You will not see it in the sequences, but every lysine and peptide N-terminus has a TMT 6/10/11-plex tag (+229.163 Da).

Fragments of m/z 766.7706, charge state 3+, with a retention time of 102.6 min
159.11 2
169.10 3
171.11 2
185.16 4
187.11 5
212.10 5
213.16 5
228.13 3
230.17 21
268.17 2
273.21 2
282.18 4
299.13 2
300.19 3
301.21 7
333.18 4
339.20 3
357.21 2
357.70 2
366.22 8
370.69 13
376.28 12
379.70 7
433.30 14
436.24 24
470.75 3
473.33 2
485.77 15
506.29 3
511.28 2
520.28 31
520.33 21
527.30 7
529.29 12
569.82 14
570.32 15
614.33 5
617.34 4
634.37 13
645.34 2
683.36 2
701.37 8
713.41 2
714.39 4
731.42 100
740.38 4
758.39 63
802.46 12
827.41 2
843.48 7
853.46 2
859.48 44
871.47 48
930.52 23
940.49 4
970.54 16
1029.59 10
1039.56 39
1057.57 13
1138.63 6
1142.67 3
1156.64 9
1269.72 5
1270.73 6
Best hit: APESSGLVSVLVAGAPNSGK
Assignment confidence: 99%
Close rivals: none in contention
Mods: only the fixed ones
Formula: C95[13C]8H174N24[15N]2O32
Theoretical neutral mass: 2297.2997 Da
Mass error: -4.2 ppm
Taxon: Drosophila melanogaster
Order not shown by the fragments: P2-E3
What each peak is:
159.11 2 int. VS-28
169.10 3 int. AP
171.11 2 int. GL
185.16 4 int. LV-28
187.11 5 int. VS
212.10 5 int. PN
213.16 5 int. LV
228.13 3 int. VAG
230.17 21 whole tag
268.17 2 ?
273.21 2 a1
282.18 4 int. LVS-18
299.13 2 int. PNS
300.19 3 int. LVS
301.21 7 b1
333.18 4 ?
339.20 3 ?
357.21 2 y5-18^2+
357.70 2 y5-17^2+
366.22 8 y5^2+
370.69 13 ?
376.28 12 y1
379.70 7 ?
433.30 14 y2
436.24 24 ?
470.75 3 ?
473.33 2 ?
485.77 15 ?
506.29 3 ?
511.28 2 ?
520.28 31 ?
520.33 21 y3
527.30 7 b3
529.29 12 ?
569.82 14 ?
570.32 15 ?
614.33 5 b4
617.34 4 y4-17
634.37 13 y4
645.34 2 ?
683.36 2 b5-18
701.37 8 b5
713.41 2 y5-18
714.39 4 y5-17
731.42 100 y5
740.38 4 b6-18
758.39 63 b6
802.46 12 y6
827.41 2 ?
843.48 7 a7
853.46 2 b7-18
859.48 44 y7
871.47 48 b7
930.52 23 y8
940.49 4 ?
970.54 16 b8
1029.59 10 y9
1039.56 39 b9-18
1057.57 13 b9
1138.63 6 b10-18
1142.67 3 y10
1156.64 9 b10
1269.72 5 b11
1270.73 6 b11 isotope

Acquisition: Source organism: Drosophila melanogaster. Conditions of this sample: run type: fraction series; strain: w1118; material: thorax (skeletal muscle), male; mixed conditions: age 1 week and 8 weeks; fraction: 1. The peptides come from proteins digested with trypsin. MS instrument: Orbitrap Fusion | fragmentation: HCD.